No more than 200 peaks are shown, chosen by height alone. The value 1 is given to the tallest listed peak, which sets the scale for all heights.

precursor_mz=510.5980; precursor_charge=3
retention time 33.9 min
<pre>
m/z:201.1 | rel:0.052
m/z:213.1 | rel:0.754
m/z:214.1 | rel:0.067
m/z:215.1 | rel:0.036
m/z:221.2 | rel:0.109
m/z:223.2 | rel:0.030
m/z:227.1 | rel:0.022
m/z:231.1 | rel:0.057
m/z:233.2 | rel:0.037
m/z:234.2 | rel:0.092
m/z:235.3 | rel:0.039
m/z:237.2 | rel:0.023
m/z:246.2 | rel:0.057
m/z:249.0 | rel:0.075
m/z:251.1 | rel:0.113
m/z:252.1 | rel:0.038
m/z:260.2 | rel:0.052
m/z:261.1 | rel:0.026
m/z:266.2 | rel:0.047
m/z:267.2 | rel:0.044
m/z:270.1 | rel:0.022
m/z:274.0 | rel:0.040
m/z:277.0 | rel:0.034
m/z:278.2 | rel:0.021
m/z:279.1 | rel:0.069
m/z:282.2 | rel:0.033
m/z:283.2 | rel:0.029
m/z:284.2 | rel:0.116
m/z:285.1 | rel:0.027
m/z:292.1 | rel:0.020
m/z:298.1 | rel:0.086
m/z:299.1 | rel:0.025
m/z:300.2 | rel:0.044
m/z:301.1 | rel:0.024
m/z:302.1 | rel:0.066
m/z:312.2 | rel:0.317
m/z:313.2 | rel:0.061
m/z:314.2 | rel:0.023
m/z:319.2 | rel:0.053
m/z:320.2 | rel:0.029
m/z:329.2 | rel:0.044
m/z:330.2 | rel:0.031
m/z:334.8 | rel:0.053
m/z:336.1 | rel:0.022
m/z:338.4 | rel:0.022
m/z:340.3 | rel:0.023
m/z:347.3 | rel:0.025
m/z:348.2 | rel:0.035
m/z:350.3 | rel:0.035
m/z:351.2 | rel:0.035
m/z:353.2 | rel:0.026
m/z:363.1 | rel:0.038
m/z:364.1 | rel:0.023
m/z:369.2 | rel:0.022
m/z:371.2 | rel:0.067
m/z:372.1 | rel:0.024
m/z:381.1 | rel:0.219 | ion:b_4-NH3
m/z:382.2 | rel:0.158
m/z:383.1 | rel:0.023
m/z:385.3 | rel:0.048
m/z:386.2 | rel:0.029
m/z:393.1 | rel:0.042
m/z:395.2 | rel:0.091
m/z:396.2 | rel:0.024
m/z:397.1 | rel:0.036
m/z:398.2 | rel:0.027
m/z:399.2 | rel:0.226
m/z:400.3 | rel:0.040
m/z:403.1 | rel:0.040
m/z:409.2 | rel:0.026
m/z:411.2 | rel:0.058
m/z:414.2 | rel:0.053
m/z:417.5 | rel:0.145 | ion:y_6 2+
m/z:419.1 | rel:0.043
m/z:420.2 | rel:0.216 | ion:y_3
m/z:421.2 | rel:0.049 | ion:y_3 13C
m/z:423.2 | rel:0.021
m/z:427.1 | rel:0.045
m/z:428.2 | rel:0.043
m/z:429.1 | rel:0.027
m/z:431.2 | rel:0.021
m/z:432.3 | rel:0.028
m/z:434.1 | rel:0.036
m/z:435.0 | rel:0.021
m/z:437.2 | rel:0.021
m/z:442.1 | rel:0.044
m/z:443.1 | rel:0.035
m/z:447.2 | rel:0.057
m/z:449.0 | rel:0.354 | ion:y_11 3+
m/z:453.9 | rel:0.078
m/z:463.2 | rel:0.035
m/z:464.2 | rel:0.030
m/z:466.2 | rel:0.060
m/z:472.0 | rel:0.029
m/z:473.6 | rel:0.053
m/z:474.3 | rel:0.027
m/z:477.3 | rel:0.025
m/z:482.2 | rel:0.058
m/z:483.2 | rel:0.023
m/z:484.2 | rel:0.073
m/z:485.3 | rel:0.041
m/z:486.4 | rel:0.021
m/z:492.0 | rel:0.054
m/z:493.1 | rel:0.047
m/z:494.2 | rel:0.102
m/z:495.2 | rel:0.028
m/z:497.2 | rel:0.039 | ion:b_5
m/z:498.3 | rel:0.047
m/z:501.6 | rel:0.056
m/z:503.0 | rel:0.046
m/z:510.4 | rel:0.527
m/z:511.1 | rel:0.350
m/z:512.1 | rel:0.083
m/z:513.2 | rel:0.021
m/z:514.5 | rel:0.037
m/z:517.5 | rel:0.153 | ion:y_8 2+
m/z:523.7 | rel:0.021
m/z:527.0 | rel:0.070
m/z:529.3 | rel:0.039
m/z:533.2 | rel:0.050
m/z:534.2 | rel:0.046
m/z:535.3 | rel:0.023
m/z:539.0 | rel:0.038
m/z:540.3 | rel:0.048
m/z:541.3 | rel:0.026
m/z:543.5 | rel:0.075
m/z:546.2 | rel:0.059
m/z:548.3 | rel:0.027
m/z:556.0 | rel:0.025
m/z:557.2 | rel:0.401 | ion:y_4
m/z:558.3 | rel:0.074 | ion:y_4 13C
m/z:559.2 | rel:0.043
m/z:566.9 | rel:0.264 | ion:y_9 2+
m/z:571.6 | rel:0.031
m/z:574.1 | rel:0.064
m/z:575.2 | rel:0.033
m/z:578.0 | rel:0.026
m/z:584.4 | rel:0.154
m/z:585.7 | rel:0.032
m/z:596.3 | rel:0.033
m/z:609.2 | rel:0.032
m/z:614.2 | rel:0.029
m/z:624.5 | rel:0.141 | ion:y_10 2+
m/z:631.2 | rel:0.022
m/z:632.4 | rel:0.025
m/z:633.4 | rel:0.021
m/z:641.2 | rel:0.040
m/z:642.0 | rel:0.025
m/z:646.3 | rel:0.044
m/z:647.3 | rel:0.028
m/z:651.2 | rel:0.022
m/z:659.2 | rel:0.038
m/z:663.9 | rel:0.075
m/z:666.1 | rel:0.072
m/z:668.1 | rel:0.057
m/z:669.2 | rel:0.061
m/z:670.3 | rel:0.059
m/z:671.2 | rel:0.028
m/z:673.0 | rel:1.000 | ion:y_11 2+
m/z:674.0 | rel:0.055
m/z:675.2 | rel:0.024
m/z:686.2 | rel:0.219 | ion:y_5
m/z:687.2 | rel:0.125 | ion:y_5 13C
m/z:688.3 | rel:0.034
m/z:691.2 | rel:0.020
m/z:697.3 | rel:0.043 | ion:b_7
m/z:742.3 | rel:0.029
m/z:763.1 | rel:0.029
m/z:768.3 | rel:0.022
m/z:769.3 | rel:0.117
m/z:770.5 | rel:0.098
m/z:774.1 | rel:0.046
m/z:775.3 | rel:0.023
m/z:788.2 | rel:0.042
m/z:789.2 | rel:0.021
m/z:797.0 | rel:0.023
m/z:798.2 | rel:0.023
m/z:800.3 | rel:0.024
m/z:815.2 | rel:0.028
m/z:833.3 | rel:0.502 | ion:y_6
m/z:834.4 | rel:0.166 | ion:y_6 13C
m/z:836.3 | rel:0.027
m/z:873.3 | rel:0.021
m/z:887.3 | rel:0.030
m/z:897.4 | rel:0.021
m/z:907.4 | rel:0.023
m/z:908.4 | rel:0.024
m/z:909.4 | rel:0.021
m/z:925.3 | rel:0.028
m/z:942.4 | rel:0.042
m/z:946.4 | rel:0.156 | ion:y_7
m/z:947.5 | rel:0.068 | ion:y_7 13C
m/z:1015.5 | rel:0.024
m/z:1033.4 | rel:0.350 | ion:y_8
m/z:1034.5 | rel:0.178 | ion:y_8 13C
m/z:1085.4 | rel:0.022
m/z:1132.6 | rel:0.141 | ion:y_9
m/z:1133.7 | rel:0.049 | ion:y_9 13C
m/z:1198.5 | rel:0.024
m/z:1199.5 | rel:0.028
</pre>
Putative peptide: GKPDVSIFEHC[+57.0215]LK
Confidence in the match: firm
Modified residues: carbamidomethylation on C11
Elemental formula: C68H108N18O20S
Calculated mass: 1528.7708 Da
Mass error: +0.9 ppm
Share of listed intensity explained: 35%
Cleavages seen: 9 of 12
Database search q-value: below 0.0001
Protein match: Phosphoserine phosphatase (serB, P94512)
Protein positions: 186-198
Organism: Bacillus subtilis
Precursor neutral mass: 1528.772 Da

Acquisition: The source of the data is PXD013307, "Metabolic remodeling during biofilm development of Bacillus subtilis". The sample was obtained from Bacillus subtilis subsp. subtilis NCIB 3610 = ATCC 6051 = DSM 10. Sample conditions: strain: NCIB 3610; material: pellicle biofilm cells; time: 28 h. The proteins had been digested by trypsin. Fragmented using HCD. Fragments were measured at unit resolution, so match them within 0.5 m/z.